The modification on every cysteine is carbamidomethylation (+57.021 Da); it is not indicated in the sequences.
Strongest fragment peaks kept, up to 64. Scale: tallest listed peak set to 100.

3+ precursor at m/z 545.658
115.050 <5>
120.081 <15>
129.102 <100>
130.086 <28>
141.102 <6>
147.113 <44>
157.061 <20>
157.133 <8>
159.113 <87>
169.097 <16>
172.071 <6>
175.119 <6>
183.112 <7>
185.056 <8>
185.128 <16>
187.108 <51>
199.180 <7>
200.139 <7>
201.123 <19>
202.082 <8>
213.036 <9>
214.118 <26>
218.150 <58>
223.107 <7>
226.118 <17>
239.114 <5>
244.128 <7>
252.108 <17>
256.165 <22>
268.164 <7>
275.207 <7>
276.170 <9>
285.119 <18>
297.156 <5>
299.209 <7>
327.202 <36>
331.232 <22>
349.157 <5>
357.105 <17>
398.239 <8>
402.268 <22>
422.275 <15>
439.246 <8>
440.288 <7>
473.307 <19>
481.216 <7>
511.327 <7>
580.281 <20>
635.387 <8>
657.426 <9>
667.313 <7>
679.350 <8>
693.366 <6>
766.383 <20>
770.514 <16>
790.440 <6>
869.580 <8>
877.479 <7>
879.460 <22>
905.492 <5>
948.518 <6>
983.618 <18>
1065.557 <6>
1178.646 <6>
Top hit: VSVGATHNVLLAAALAK
Confidence: 99%
Runners-up: none
Modifications: none
Formula: C73H127N21O21
Bonds covered: 10 of 16
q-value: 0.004
Measured neutral mass: 1633.952 Da
Order not shown by the fragments: V1-S2, V3-H7, L11-A12
Peaks accounted for: {"y1-H2O": 129.102, "y1-NH3": 130.086, "y1": 147.113, "LA-CO internal": 157.133, "a2": 159.113, "b2-H2O": 169.097, "LA internal": 185.128, "b2": 187.108, "y2-H2O": 200.139, "y2-NH3": 201.123, "NV internal": 214.118, "y2": 218.150, "SVG-H2O internal": 226.118, "TH internal": 239.114, "SVG internal": 244.128, "HN internal": 252.108, "LAA internal": 256.165, "b3-H2O": 268.164, "NVL internal": 327.202, "y3": 331.232, "y4": 402.268, "NVLL internal": 440.288, "y5": 473.307, "y7": 657.426, "b8": 766.383, "y8": 770.514, "y9": 869.580, "y10": 983.618}

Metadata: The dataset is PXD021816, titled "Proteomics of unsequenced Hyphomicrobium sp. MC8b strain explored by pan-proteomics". Species: Hyphomicrobium sp. MC8b. Conditions of this sample: strain: MC8b; material: cells; medium: mineral minimal medium; time: exponential phase; genome: PRJEB40967. Protease used: trypsin. Run on Q Exactive HF.